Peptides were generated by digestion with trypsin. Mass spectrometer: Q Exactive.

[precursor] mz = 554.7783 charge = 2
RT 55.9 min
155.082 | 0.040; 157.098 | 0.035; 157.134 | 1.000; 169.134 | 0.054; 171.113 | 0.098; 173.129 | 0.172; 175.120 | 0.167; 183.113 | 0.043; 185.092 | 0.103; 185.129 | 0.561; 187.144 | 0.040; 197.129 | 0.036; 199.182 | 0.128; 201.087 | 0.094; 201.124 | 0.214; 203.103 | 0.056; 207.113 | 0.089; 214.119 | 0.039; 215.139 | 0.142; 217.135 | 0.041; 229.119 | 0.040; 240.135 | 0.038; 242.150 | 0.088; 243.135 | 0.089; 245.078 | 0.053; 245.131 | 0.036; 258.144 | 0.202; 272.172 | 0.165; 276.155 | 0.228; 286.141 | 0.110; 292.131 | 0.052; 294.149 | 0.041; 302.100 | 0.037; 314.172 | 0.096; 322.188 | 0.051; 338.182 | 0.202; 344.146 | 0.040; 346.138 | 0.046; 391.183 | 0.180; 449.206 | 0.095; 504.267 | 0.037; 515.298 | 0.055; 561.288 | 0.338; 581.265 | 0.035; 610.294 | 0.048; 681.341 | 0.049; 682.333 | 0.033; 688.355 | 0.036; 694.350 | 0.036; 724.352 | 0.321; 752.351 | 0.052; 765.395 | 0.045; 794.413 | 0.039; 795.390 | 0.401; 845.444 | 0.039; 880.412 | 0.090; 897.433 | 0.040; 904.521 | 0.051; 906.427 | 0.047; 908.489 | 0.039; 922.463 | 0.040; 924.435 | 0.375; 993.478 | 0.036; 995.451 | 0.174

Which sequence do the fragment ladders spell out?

With m/z 554.7783 and charge 2+, the precursor has a neutral mass of 1107.542 Da.

Series: y; read from: C-terminus; start: water plus a proton (19.018):
y2 276.155: +257.137 = a gap that fits E + K, or R + T (order open)
y3 391.183: +115.028 = D
y4 504.267: +113.084 = L/I
y5 561.288: +57.021 = G
y6 724.352: +163.064 = Y
y7 795.390: +71.038 = A
y8 924.435: +129.045 = E
Intact peptide (MH+) less the final y ion: 184.11 = a gap that fits A + L/I (order open)

b series, read from the N-terminus, starting from a proton (1.007):
b2 185.129: +184.122 = a gap that fits A + L/I (order open)
b3 314.172: +129.043 = E

Together the steps give {184.122}EAYGLD{257.137}, with each open stretch written as its mass. L is written for L/I.

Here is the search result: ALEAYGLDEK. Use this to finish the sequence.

184.122 Da is AL, whose residues add up to 184.121.
257.137 Da is EK, whose residues add up to 257.138.
Calculated mass 1107.545 Da; observed 1107.542 Da.

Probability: 99%
Fragment ions: 157.134 is a2, 185.129 is b2, 795.390 is y7, 924.435 is y8, 561.288 is y5, 724.352 is y6, 276.155 is y2, 201.124 is int(LD-28), 258.144 is y2-18, 391.183 is y3, 215.139 is int(LE-28), 286.141 is int(GLD), 171.113 is int(GL), 314.172 is b3, 449.206 is int(YGLD), 201.087 is int(EA), 243.135 is int(LE), 245.078 is int(DE), 292.131 is int(AYG), 906.427 is y8-18, 229.119 is int(LD), 504.267 is y4